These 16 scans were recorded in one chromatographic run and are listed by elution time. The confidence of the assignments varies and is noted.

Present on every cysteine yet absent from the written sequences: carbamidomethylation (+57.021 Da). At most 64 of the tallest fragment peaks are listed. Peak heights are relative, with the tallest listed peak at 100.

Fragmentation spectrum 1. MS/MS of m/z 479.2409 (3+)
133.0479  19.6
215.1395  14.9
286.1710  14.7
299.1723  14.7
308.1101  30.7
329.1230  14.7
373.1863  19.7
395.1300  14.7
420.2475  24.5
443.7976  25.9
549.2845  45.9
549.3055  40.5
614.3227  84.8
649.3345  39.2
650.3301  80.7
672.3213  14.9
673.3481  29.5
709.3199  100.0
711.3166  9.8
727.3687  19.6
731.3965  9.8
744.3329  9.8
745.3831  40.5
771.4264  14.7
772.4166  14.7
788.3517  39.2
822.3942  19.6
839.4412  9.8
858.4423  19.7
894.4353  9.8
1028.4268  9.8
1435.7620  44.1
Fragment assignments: 420.2475: y4, 549.2845: y5, 709.3199: y6, 822.3942: y7, 614.3227: b5
Candidate: KLQDELCESVSK
Estimated probability: 90%
Formula: C59H102N16O23S | Intensity explained: 31%

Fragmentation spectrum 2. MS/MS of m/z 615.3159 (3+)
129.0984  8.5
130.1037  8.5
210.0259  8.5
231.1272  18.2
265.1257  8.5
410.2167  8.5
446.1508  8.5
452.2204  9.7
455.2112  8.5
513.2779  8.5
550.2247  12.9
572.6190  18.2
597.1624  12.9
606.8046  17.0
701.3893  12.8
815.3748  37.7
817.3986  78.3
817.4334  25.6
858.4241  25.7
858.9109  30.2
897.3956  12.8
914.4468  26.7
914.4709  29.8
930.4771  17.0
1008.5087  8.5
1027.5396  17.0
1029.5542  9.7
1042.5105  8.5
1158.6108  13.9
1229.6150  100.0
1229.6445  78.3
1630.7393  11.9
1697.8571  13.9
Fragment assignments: 817.3986: y7, 930.4771: y8, 1029.5542: y9, 1158.6108: y10, 858.4241: y14^2, 572.6190: y14^3, 815.3748: b6, 914.4468: b7, 1027.5396: b8, 1697.8571: b14, 446.1508: internal SEND, 550.2247: internal WSFE
Candidate: KHWSFEVISENDKPK
Estimated probability: 90%
Formula: C84H126N22O25 | Intensity explained: 39%

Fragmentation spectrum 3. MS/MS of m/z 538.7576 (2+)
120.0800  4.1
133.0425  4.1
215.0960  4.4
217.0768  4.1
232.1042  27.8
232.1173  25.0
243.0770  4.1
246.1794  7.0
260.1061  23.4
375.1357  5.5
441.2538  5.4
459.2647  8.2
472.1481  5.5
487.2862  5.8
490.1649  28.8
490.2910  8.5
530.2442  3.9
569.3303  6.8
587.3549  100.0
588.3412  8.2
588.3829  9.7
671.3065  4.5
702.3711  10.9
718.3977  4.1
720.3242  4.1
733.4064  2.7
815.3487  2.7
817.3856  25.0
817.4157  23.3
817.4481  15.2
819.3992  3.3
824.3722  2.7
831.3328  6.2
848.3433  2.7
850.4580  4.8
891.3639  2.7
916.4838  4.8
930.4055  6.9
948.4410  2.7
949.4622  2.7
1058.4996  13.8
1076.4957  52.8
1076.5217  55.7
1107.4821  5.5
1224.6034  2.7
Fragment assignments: 246.1794: y2, 587.3549: y5, 702.3711: y6, 817.4157: y7, 916.4838: y8, 260.1061: b2, 375.1357: b3, 490.1649: b4, 831.3328: b7, 930.4055: b8, 472.1481: b4-H2O, 133.0425: a1, 530.2442: prec-NH3^2, 441.2538: internal PPFV, 120.0800: imm. F
Candidate: CVDDPPFVK
Estimated probability: 99%
Formula: C48H73N11O15S | Intensity explained: 43%

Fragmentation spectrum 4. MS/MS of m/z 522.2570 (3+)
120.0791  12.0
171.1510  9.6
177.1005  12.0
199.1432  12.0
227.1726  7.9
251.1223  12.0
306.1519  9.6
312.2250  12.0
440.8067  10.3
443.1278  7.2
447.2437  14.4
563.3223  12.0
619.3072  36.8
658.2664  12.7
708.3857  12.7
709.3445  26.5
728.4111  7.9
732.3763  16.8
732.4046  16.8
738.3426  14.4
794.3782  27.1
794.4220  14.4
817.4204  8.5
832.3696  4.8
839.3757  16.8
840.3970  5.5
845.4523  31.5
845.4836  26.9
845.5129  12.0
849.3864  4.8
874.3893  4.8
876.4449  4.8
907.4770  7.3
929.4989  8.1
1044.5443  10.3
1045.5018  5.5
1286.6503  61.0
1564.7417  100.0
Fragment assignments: 563.3223: y5, 907.4770: y9, 1044.5443: y10, 1286.6503: y12, 709.3445: y13^2, 658.2664: b5, 840.3970: b7-H2O, 251.1223: a2, 1564.7417: prec, 120.0791: imm. F
Candidate: FMNQHISGSPFTAK
Estimated probability: 90%
Formula: C70H105N19O20S | Intensity explained: 41%

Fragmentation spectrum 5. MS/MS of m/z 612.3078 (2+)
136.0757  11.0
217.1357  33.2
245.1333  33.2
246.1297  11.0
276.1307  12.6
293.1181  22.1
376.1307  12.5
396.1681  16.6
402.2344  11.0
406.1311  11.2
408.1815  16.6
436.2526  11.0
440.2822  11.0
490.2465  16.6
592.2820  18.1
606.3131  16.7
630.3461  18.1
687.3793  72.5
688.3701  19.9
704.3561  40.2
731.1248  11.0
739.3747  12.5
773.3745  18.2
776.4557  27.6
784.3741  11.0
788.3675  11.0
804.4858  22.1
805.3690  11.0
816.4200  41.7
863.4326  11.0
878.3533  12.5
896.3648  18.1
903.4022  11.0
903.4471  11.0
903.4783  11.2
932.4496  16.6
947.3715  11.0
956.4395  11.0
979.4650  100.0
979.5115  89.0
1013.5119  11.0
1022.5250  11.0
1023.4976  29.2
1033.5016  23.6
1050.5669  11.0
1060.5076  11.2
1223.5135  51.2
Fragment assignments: 630.3461: y6, 687.3793: y7, 816.4200: y8, 979.4650: y9, 490.2465: y9^2, 245.1333: b2, 217.1357: a2, 136.0757: imm. Y
Candidate: MIYEGVEAVGR
Estimated probability: 90%
Formula: C53H86N14O17S | Intensity explained: 32%

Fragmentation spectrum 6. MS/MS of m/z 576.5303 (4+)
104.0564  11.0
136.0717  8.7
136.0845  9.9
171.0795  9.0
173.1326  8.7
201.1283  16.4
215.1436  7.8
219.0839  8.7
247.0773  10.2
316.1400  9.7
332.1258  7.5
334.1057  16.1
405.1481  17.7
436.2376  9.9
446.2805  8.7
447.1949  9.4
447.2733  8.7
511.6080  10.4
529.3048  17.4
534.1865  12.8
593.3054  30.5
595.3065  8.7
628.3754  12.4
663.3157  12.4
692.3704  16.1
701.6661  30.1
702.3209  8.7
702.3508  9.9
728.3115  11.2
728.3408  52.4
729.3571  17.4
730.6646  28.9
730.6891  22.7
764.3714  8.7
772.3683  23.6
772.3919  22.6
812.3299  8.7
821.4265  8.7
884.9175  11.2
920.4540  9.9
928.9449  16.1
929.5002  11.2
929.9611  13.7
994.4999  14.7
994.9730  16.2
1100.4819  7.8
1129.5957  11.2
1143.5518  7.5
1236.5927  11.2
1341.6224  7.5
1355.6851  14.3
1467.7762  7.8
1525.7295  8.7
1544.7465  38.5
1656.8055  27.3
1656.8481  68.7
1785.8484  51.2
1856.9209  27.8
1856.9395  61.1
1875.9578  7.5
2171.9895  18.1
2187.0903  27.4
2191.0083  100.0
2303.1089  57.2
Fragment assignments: 436.2376: y3, 728.3408: y5, 1100.4819: y8, 1355.6851: y10, 772.3683: y12^2, 1656.8481: y13, 1785.8484: y14, 1856.9209: y15, 928.9449: y15^2, 994.4999: y16^2, 663.3157: y16^3, 701.6661: y17^3, 730.6646: y18^3, 447.1949: b4, 1525.7295: y12-H2O, 884.9175: y14-NH3^2, 920.4540: y15-NH3^2, 2171.9895: y18-H2O, 593.3054: b11-H2O^2, 2303.1089: prec, 332.1258: internal MAE, 334.1057: internal SDM, 405.1481: internal SDMA
Candidate: ISDMAEISTVRKEDYEFNR
Estimated probability: 99%
Formula: C98H155N27O35S | Intensity explained: 45%

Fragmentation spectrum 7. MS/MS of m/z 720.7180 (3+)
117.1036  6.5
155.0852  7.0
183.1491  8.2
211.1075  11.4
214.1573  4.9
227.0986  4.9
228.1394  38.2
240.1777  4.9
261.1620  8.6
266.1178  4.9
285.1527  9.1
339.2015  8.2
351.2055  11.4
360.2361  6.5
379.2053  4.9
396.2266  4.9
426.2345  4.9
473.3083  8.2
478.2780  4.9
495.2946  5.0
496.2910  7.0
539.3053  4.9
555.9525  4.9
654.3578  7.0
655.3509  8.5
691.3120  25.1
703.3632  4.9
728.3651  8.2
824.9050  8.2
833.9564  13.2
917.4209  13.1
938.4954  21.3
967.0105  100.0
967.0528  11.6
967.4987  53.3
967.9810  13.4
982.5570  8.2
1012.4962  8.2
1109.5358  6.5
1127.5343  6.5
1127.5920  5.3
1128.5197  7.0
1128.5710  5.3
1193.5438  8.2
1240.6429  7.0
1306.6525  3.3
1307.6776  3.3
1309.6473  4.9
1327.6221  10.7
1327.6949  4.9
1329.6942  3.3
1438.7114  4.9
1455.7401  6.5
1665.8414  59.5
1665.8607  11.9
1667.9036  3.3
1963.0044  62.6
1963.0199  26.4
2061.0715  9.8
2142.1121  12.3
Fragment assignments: 473.3083: y4, 1127.5343: y10, 1240.6429: y11, 1455.7401: y13, 728.3651: y13^2, 1665.8607: y15, 938.4954: y17^2, 967.0105: y18^2, 2061.0715: y19, 285.1527: b3, 495.2946: b5, 1109.5358: y10-H2O, 1309.6473: y12-H2O, 1438.7114: y13-NH3, 824.9050: y15-NH3^2, 211.1075: b2-NH3, 339.2015: internal PIQ, 396.2266: internal QGPI, 426.2345: internal PIQS
Candidate: VQGPIPIQSIDSNSNHIVNK
Estimated probability: 90%
Formula: C93H154N28O31 | Intensity explained: 32%

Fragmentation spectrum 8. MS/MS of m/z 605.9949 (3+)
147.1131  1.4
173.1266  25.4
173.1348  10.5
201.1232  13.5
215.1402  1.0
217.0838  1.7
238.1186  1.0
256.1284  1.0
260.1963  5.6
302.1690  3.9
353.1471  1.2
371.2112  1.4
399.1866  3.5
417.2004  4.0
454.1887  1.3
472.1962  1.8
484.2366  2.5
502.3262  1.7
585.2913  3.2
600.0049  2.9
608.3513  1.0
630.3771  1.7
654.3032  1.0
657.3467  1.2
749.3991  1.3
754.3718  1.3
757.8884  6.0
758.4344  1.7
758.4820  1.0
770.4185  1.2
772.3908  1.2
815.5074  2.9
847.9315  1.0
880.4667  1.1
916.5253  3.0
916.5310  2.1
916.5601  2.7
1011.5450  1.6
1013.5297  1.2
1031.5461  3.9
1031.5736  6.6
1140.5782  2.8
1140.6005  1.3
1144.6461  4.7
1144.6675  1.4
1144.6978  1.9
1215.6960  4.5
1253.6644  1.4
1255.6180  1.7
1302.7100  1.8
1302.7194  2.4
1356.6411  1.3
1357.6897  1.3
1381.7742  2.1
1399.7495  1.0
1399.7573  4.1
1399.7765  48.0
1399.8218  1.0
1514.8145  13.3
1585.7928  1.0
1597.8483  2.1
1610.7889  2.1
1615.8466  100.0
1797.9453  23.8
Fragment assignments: 147.1131: y1, 260.1963: y2, 502.3262: y4, 630.3771: y5, 758.4820: y6, 815.5074: y7, 916.5601: y8, 1031.5736: y9, 1144.6675: y10, 1215.6960: y11, 608.3513: y11^2, 1302.7194: y12, 1399.7765: y13, 1514.8145: y14, 1615.8466: y15, 201.1232: b2, 302.1690: b3, 417.2004: b4, 1381.7742: y13-H2O, 749.3991: y14-NH3^2, 1597.8483: y15-H2O, 399.1866: b4-H2O, 654.3032: b7-H2O, 585.2913: b12-NH3^2, 173.1266: a2, 215.1402: internal LT, 217.0838: internal TD, 238.1186: internal PSA-H2O, 256.1284: internal PSA
Candidate: SLTDPSALDTGKQLEIK
Estimated probability: 99%
Formula: C78H134N20O29 | Intensity explained: 72%

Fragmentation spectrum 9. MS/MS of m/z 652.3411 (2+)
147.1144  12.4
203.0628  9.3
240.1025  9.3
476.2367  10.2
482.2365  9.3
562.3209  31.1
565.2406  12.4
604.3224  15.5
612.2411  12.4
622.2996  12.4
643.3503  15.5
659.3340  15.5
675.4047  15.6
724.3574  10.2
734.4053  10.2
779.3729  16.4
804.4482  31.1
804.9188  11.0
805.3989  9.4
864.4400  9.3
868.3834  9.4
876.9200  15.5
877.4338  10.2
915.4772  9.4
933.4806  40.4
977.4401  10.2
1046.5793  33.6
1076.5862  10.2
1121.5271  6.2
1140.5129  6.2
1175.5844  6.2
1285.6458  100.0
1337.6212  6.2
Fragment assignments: 147.1144: y1, 562.3209: y5, 675.4047: y6, 804.4482: y7, 933.4806: y8, 1046.5793: y9, 915.4772: y8-H2O, 240.1025: b2-H2O, 724.3574: b6-H2O
Candidate: QELEELTNSIK
Estimated probability: 99%
Formula: C55H94N14O22 | Intensity explained: 36%

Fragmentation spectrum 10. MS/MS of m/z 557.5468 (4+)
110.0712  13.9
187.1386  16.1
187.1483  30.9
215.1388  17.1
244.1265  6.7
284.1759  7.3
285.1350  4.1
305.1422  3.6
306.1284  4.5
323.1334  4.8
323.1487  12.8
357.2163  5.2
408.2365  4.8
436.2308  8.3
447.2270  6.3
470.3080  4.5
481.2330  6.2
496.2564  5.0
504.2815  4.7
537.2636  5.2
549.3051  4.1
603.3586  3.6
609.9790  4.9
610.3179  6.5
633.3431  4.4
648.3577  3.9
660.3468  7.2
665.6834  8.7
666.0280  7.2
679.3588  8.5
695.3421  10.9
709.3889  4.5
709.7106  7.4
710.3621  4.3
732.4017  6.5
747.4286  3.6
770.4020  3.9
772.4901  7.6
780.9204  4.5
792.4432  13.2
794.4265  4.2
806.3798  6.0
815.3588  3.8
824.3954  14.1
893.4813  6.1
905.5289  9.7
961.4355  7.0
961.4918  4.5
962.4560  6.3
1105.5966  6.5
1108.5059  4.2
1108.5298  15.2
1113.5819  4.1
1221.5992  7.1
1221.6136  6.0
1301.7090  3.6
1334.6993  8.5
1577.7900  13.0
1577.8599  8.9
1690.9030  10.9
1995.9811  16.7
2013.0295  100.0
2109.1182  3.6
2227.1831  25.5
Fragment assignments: 284.1759: y2, 447.2270: y3, 695.3421: y5, 824.3954: y6, 961.4355: y7, 481.2330: y7^2, 1108.5298: y8, 1221.5992: y9, 1334.6993: y10, 1577.7900: y13, 1690.9030: y14, 609.9790: y15^3, 2013.0295: y17, 709.3889: y18^3, 215.1388: b2, 794.4265: b8, 893.4813: b9, 806.3798: y6-H2O, 1995.9811: y17-NH3, 2109.1182: y18-NH3, 633.3431: b6-NH3, 244.1265: internal SGV, 285.1350: internal FH, 323.1487: internal ANH, 436.2308: internal LANH, 110.0712: imm. H, 610.3179: y15^3+i
Candidate: TLANHISGVILFHETFYHK
Estimated probability: 99%
Formula: C105H155N27O27 | Intensity explained: 55%

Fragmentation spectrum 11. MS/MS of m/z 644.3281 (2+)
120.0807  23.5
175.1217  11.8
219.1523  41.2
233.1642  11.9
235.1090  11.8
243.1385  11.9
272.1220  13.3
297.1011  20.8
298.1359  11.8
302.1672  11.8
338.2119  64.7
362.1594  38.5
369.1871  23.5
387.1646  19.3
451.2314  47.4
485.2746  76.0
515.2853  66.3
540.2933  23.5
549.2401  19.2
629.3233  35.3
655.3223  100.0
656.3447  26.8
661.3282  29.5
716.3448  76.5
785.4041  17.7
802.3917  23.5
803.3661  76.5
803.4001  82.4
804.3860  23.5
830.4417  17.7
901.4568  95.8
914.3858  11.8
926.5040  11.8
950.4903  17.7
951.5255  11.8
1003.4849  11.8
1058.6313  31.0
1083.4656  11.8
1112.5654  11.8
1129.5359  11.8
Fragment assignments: 515.2853: y5, 629.3233: y6, 716.3448: y7, 803.4001: y8, 338.2119: b3, 485.2746: b4, 272.1220: internal EAA, 120.0807: imm. F
Candidate: [Gln->pyro-Glu]-QLLFSSNPEAAK
Estimated probability: 70%

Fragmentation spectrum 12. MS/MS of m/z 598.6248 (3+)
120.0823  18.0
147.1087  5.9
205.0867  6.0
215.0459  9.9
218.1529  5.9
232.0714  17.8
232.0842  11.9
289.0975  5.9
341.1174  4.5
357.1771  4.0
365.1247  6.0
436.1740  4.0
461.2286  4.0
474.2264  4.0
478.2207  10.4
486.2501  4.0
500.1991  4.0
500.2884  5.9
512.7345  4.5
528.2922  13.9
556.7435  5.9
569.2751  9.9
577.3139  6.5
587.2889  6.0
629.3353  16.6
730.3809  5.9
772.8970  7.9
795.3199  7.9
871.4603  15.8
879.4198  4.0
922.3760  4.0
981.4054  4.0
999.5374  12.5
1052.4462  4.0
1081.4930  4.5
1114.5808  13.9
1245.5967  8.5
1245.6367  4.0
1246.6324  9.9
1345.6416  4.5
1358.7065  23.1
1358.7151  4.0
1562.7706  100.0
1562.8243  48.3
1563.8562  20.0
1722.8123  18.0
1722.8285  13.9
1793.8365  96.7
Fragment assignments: 218.1529: y2, 528.2922: y4, 629.3353: y5, 871.4603: y7, 999.5374: y8, 500.2884: y8^2, 1114.5808: y9, 1245.6367: y10, 1358.7065: y11, 1562.7706: y13, 1722.8285: y14, 232.0714: b2, 289.0975: b3, 795.3199: b7, 1052.4462: b9, 772.8970: y13-H2O^2, 120.0823: imm. F
Candidate: ACGFLMDKELTYFAK
Estimated probability: 99%
Formula: C82H124N18O23S2 | Intensity explained: 46%

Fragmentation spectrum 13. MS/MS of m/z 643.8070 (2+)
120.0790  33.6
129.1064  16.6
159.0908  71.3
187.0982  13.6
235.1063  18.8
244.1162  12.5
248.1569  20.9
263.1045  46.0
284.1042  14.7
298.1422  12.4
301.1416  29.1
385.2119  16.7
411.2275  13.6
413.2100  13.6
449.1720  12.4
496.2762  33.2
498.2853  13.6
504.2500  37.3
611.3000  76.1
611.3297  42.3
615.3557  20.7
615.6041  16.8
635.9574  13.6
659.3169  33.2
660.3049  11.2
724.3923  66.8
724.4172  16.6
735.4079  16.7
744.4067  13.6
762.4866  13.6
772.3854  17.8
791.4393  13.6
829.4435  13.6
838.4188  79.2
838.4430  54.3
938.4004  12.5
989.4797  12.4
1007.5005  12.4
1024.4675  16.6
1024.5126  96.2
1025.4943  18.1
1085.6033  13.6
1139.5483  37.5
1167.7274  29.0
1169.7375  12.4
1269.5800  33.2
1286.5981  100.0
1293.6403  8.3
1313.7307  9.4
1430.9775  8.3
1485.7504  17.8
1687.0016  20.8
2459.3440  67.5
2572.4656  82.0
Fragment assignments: 248.1569: y2, 496.2762: y4, 611.3000: y5, 724.3923: y6, 838.4188: y7, 1024.5126: y8, 1139.5483: y9, 263.1045: b2, 938.4004: b7, 1007.5005: y8-NH3, 504.2500: y8-NH3^2, 235.1063: a2, 1286.5981: prec, 120.0790: imm. F, 159.0908: imm. W
Candidate: FDWNIDFTTK
Estimated probability: 99%
Formula: C61H83N13O18 | Intensity explained: 48%

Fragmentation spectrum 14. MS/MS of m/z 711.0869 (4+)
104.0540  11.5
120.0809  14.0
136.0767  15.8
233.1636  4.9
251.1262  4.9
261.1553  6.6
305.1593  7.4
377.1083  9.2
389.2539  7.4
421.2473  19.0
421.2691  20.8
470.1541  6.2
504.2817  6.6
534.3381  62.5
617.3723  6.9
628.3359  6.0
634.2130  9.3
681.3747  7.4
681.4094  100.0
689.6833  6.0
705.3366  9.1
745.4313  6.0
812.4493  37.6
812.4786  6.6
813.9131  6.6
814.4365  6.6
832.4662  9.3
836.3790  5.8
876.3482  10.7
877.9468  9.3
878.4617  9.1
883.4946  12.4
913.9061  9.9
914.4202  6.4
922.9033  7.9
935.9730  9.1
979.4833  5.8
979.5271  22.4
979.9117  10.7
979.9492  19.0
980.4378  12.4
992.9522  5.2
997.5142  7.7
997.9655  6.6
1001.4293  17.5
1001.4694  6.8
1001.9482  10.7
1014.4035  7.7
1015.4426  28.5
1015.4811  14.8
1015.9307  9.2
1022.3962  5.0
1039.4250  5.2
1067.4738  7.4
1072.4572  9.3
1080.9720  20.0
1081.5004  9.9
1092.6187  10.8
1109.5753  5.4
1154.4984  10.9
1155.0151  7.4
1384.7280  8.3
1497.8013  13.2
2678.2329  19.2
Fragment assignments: 534.3381: y4, 681.4094: y5, 812.4493: y6, 883.4946: y7, 997.5142: y8, 2678.2329: y22, 1022.3962: b8, 922.9033: b15^2, 979.9117: b16^2, 1015.4426: b17^2, 1080.9720: b18^2, 1154.4984: b19^2, 305.1593: y2-NH3, 913.9061: b15-H2O^2, 1072.4572: b18-NH3^2, 104.0540: imm. M, 120.0809: imm. F, 136.0767: imm. Y
Candidate: YCDENRPSRPFFTSSNAMFIVFR
Estimated probability: 90%
Formula: C127H185N35O36S2 | Intensity explained: 48%

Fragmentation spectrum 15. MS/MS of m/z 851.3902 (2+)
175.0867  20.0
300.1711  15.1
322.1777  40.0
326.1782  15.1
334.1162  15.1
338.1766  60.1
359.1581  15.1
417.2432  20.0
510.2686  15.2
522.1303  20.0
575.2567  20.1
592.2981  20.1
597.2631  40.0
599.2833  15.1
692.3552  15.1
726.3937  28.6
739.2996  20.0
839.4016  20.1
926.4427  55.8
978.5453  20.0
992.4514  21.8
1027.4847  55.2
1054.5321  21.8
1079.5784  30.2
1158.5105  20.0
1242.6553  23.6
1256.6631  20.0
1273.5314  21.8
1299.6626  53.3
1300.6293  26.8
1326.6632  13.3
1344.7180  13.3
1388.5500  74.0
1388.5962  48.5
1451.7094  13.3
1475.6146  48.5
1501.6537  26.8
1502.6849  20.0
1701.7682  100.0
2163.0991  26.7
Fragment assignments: 338.1766: y2, 597.2631: y5, 839.4016: y7, 1027.4847: y9, 1158.5105: y10, 1273.5314: y11, 1388.5500: y12, 1501.6537: y13, 1701.7682: prec
Candidate: SLLDDMTSELSGDYR
Estimated probability: 90%
Formula: C70H112N18O29S | Intensity explained: 36%

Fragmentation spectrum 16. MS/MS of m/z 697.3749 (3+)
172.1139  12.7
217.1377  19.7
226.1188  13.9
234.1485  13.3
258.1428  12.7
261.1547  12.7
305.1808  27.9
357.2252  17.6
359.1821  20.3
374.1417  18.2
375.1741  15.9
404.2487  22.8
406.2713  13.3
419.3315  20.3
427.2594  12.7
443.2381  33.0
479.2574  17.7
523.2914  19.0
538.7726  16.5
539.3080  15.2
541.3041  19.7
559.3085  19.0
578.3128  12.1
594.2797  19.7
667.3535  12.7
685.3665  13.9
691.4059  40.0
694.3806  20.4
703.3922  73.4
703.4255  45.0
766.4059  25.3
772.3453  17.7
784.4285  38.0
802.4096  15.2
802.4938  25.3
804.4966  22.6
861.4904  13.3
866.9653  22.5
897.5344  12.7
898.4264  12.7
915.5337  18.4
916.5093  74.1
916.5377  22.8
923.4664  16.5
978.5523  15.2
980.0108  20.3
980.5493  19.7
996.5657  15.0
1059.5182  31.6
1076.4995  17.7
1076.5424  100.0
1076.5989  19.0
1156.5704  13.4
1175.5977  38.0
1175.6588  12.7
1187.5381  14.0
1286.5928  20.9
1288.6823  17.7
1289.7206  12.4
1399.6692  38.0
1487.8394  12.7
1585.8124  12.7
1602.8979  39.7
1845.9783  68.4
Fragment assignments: 234.1485: y2, 305.1808: y3, 404.2487: y4, 703.3922: y7, 916.5093: y9, 1076.5424: y10, 538.7726: y10^2, 1175.5977: y11, 694.3806: y13^2, 766.4059: y15^2, 258.1428: b3, 559.3085: b6, 1059.5182: y10-NH3, 685.3665: y13-H2O^2, 541.3041: b6-H2O, 784.4285: b9-H2O, 996.5657: b11-H2O
Candidate: SGLTTVGSVLVCNVDALVASK
Estimated probability: 99%
Formula: C89H156N24O31S | Intensity explained: 37%

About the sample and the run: Biological source: Fasciola hepatica. Experimental condition: material: extracellular vesicles from excretory-secretory products; time: adult stage, 5 h culture; extract: gravity flow dialysis isolation. The digesting enzyme was trypsin.